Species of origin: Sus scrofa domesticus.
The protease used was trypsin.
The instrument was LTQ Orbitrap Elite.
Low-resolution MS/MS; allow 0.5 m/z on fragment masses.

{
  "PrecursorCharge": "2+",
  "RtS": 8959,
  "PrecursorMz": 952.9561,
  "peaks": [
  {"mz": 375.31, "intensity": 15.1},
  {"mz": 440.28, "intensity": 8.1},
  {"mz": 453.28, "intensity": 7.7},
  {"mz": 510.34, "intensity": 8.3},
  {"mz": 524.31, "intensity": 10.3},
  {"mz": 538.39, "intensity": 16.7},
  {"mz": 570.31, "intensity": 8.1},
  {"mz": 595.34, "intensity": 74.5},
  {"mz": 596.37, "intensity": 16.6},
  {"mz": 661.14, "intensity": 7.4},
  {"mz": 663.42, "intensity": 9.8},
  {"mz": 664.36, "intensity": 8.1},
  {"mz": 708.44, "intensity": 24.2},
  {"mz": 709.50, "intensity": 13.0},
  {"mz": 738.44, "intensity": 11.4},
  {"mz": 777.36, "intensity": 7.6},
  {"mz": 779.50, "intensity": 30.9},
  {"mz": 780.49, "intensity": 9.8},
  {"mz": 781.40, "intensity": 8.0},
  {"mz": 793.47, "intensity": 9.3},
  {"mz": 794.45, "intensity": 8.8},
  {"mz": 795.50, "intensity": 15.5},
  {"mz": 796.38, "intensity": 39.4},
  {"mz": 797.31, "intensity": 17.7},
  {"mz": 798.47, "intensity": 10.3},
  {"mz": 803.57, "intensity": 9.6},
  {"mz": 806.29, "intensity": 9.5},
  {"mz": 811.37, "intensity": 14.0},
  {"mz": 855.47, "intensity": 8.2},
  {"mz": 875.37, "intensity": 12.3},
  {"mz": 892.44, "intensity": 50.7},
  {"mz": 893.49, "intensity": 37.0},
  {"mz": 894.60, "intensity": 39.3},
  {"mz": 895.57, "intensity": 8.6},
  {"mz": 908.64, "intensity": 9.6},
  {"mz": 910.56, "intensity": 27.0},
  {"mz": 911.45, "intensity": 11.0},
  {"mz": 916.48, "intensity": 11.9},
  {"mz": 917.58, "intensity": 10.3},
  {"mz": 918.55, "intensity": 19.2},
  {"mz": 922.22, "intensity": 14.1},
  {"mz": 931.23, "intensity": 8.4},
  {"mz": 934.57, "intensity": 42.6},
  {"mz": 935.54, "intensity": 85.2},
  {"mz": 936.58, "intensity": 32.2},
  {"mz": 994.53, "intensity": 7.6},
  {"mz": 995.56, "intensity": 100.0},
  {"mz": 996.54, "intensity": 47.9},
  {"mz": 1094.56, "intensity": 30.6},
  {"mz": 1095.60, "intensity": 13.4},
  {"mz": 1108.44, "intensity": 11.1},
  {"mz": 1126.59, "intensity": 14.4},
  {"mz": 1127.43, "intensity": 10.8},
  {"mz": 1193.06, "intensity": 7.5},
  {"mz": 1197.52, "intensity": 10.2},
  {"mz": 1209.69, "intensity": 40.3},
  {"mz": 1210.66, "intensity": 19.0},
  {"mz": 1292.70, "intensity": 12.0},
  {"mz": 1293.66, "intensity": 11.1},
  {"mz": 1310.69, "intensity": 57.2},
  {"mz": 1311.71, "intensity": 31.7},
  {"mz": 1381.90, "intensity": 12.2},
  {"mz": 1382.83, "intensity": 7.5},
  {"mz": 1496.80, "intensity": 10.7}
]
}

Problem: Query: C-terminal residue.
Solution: Arginine [R].

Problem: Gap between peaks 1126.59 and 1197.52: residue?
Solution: The gap comes to 70.93. The residue that fits is alanine (A), residue mass 71.04.

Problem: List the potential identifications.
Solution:
1. FFNDATDVTDALGYVTR: confident, 99%

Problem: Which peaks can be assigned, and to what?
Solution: 375.31 [y3]; 524.31 [b4]; 538.39 [y4]; 595.34 [y5 or b5]; 708.44 [y6]; 709.50 [y6 M+1]; 779.50 [y7]; 780.49 [y7 M+1]; 793.47 [b7-H2O]; 811.37 [b7]; 892.44 [b8-H2O]; 893.49 [b8-H2O M+1]; 894.60 [y8]; 895.57 [y8 M+1]; 910.56 [b8]; 911.45 [b8 M+1]; 994.53 [b9-NH3]; 995.56 [y9]; 996.54 [y9 M+1]; 1094.56 [y10]; 1095.60 [y10 M+1]; 1108.44 [b10-H2O]; 1126.59 [b10]; 1127.43 [b10 M+1]; 1197.52 [b11]; 1209.69 [y11]; 1210.66 [y11 M+1]; 1292.70 [y12-H2O or b12-H2O]; 1310.69 [y12]; 1311.71 [y12 M+1]; 1381.90 [y13]; 1382.83 [y13 M+1]; 1496.80 [y14]

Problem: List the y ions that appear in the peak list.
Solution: y3, y4, y6, y7, y8, y9, y10, y11, y12, y13 and y14.

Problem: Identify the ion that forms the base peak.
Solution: The ion y9 accounts for m/z 995.56: the last 9 residues (TDALGYVTR), charge 1+.